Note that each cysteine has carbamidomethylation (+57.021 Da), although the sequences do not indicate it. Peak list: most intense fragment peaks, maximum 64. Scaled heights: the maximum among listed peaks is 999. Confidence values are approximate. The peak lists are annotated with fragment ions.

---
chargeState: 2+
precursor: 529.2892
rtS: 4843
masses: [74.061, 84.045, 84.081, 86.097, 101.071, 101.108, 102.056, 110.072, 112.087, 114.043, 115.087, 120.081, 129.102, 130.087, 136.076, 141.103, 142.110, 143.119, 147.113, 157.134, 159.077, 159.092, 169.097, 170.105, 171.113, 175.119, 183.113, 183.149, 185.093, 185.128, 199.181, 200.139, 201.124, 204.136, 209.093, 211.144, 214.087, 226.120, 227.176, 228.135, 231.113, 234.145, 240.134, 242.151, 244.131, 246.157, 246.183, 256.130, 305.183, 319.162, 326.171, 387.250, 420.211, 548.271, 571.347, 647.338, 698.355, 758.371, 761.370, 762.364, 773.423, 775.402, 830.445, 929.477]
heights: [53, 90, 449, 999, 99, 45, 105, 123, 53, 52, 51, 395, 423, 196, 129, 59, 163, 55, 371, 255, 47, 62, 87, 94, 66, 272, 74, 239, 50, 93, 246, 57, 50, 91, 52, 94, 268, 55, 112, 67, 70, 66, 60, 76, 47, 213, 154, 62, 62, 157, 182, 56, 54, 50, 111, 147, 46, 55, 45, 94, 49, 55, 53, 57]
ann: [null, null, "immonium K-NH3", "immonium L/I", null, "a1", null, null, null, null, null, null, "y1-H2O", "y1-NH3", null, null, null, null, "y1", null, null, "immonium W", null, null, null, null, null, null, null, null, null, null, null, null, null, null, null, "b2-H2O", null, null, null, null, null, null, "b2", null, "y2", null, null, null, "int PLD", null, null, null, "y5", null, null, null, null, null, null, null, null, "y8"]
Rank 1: KN[+0.9840]GWPLDVK [0.80]
Measured neutral mass: 1056.564 Da

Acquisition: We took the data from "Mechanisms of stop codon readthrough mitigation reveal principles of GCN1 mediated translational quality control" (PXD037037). Organisms in this study: Caenorhabditis elegans and Homo sapiens. Peptides were produced with trypsin as the protease. Instrument: Q Exactive HF; fragmentation: HCD.